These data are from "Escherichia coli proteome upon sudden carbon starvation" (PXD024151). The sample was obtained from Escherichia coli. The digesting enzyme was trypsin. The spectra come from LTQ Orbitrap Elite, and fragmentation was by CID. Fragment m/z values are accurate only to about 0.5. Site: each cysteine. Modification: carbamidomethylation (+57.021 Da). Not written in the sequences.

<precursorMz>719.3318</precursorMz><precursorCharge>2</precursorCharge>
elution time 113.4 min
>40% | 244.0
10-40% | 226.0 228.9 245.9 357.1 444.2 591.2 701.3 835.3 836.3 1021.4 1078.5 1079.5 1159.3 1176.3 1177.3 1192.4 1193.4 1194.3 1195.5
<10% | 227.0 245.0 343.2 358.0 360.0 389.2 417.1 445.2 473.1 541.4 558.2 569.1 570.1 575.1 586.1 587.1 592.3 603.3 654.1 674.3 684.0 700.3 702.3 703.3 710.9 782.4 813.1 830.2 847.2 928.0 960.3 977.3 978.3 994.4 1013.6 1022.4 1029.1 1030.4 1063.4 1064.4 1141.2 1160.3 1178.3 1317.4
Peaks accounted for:
244.0: y2
357.1: y3
444.2: y4
591.2: y5
835.3: y7
1021.4: y8
1078.5: y9
1192.4: y10
245.9: b2
360.0: b3
417.1: b4
847.2: b7
1194.3: b10
226.0: y2-H2O
228.9: b2-NH3
586.1: b5-NH3
700.3: b6-H2O
830.2: b7-NH3
977.3: b8-NH3
1063.4: b9-H2O
1064.4: b9-NH3
1176.3: b10-H2O
1177.3: b10-NH3
575.1: a5
358.0: y3 M+1
445.2: y4 M+1
587.1: b5-NH3 M+1
592.3: y5 M+1
836.3: y7 M+1
978.3: b8-NH3 M+1
1022.4: y8 M+1
1079.5: y9 M+1
1178.3: b10-NH3 M+1
1193.4: y10 M+1
Putative peptide: MNNGWDEFSIPK (99%)
Modified residues: none; Theoretical neutral mass: 1436.6395 Da; Mass error: +6.7 ppm; Explained intensity: 74%; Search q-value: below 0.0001; Protein match: Class B acid phosphatase (aphA, P0AE22); Location: 105-116; Observed mass: 1436.649 Da; Order taken from the database: M1-N2, D6-E7, P11-K12